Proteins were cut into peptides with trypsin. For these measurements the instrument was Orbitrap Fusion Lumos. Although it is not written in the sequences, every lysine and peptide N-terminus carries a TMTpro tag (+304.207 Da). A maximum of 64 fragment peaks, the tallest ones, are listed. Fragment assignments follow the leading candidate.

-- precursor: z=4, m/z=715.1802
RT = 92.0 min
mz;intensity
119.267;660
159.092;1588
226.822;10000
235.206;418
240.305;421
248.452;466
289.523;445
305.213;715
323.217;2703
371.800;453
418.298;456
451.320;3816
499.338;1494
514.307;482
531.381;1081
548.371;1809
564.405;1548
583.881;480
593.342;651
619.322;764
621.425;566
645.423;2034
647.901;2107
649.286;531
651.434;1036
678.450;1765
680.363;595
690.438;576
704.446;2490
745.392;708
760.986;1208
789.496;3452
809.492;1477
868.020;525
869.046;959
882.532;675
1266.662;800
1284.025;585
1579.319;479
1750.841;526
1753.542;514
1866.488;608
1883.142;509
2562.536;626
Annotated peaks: 451.320 y1 | 564.405 y2 | 651.434 y3 | 499.338 b3++ | 647.901 b6++ | 704.446 b7++ | 760.986 b8++ | 789.496 b9++ | 882.532 b10++ | 159.092 imm. W | 305.213 cleaved tag
Proposed peptide: FIKPAELLGWVDQTSLK
Probability correct: 98%
PTMs: only the fixed ones
Calculated mass: 2856.6935 Da
Precursor error: -0.6 ppm
Matched intensity: 36%
Backbone bonds with an ion: 9 of 16
Precursor neutral mass: 2856.692 Da
Stretches of unproven order: F1-K3, P4-E6, V11-T14